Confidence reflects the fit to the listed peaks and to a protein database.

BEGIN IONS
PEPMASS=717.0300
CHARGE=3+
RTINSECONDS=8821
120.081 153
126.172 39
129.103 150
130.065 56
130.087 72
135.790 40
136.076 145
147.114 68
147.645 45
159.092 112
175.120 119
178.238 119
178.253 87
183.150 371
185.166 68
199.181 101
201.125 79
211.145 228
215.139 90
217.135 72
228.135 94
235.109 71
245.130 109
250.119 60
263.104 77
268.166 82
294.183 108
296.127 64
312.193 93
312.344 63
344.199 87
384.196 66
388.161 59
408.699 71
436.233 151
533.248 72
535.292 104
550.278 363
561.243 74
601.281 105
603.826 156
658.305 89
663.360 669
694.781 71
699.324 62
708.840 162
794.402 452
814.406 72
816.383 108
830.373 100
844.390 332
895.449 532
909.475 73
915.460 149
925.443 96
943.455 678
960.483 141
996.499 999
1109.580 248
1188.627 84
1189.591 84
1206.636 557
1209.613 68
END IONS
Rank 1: LKEDDGWVPITTMLNFNR
Estimated confidence: near certain
Mods: none | Elemental formula: C96H149N25O29S | Share of listed intensity explained: 70% | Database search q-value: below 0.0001 | Protein: Lupus La protein (ssb-1, O01806) | Protein positions: 39-56 | Protein's organism: Caenorhabditis elegans
Peak assignments: 996.499 is y8; 943.455 is b8; 663.360 is y5; 1206.636 is y10; 895.449 is y7; 794.402 is y6; 183.150 is int PI-CO; 550.278 is y4; 844.390 is b7; 1109.580 is y9; 211.145 is int PI; 603.826 is y10(2+); 120.081 is F immonium; 436.233 is y3; 915.460 is a8; 175.120 is y1; 159.092 is W immonium; 294.183 is int PIT-H2O; 601.281 is b5; 925.443 is b8-H2O; 228.135 is int LN; 312.193 is int PIT; 215.139 is int IT; 658.305 is b6; 1188.627 is y10-H2O; 533.248 is y4-NH3

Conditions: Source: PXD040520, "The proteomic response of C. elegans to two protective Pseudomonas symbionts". Taxon: Caenorhabditis elegans. Conditions of this sample: material: whole body; genotype: wild type; treatment: Pseudomonas lurida MYb11; time: 12 h post L4 (young adult); medium: peptone-free medium plates. The digesting enzyme was trypsin. Note that the data were acquired on Orbitrap Fusion Lumos with HCD fragmentation.